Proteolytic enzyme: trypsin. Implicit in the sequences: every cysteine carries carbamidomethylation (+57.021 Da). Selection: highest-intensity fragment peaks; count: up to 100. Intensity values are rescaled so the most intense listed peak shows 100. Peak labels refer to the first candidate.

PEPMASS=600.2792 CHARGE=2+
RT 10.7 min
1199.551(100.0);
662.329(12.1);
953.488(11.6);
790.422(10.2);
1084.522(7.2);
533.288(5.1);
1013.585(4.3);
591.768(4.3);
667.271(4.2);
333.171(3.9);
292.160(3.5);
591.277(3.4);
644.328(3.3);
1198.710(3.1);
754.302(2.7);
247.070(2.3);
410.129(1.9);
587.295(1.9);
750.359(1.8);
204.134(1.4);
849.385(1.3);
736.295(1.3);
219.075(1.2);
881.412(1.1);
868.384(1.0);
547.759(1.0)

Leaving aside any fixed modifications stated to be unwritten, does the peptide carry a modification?
None to report.

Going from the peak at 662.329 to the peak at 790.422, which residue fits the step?
The observed gap, 128.093, agrees with the residue mass of lysine (K), 128.095.

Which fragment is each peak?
{"y2": 204.134, "y3": 333.171, "y5": 533.288, "y6": 662.329, "y7": 790.422, "y8": 953.488, "y9": 1084.522, "b2": 247.070, "b3": 410.129, "b5": 667.271, "b6": 754.302, "y6-H2O": 644.328, "b6-H2O": 736.295, "b7-H2O": 849.385, "a2": 219.075, "p-H2O++": 591.277, "p-NH3++": 591.768, "p": 1199.551}

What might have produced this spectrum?
DMYKESIEGK
Reliability: confident, 99%
Other contenders: none

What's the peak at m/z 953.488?
You are looking at y8 at m/z 953.488, which corresponds to the last 8 residues (YKESIEGK), charge 1+.

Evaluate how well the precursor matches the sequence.
The calculated m/z equals 600.2843; accordingly, the error equals -8.4 ppm.